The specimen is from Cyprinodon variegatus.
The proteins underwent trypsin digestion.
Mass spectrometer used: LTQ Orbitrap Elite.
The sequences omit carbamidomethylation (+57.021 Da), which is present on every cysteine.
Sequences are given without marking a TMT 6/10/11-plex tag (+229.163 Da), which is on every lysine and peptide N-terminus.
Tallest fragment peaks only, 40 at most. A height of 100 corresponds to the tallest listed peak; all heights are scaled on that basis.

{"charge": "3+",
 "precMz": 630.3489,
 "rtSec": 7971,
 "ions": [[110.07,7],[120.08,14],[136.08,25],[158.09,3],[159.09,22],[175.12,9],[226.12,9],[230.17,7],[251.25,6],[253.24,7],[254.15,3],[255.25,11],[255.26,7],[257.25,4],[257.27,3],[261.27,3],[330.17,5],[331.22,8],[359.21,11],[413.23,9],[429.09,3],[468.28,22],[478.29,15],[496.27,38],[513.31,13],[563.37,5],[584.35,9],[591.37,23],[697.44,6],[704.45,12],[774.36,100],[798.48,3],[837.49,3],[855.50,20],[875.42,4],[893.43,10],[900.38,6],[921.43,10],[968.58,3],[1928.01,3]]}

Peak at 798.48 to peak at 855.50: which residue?
The observed gap, 57.02, agrees with the residue mass of glycine (G), 57.02.

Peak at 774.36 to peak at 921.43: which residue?
For a gap of 147.07, the match is phenylalanine (F), with residue mass 147.07.

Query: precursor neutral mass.
That works out to 1888.025 Da: (m/z − 1.00728) × 3.

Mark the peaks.
110.07 (imm(H)); 120.08 (imm(F)); 136.08 (imm(Y)); 158.09 (y(1)-NH3); 175.12 (y(1)); 226.12 (internal PQ); 230.17 (intact tag); 330.17 (b(3)++); 331.22 (a(1)); 359.21 (b(1)); 468.28 (a(2)); 496.27 (b(2)); 513.31 (y(4)); 584.35 (y(5)); 697.44 (y(6)); 774.36 (b(4)); 798.48 (y(7)); 837.49 (y(8)-H2O); 855.50 (y(8)); 921.43 (b(5)); 968.58 (y(9))

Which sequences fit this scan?
EHYDFLGTLAPQLR [90%]

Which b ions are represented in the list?
b1, b2, b3, b4 and b5.